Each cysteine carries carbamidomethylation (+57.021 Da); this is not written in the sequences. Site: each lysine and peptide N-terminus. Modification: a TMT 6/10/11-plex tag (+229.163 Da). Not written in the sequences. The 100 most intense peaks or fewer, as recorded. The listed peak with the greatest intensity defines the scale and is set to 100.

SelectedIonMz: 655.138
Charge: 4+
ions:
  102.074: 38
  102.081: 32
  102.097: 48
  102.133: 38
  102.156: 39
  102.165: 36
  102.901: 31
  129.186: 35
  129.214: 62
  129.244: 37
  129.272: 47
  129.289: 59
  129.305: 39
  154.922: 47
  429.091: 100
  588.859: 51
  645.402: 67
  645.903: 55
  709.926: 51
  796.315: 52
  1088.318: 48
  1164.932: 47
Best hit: KFEAEILEAISQNSVVIIR
P(correct): 0.60
Precursor neutral mass: 2616.523 Da
Peak labels:
| m/z | ion |
|---|---|
| 588.859 | b6++ |
| 645.402 | b7++ |
| 645.903 | b7++ M+1 |
| 709.926 | b8++ |

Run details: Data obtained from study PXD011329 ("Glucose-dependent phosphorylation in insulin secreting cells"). Sampled organism(s): Rattus norvegicus. Experimental condition: strain: INS-1E; material: cell lysate; medium: Krebs-Ringer bicarbonate HEPES buffer; multiplexed conditions: high glucose 16.7 mM and low glucose 2.5 mM at 5, 30 and 60 min. Peptides were generated by digestion with trypsin. The instrument used was LTQ Orbitrap Elite.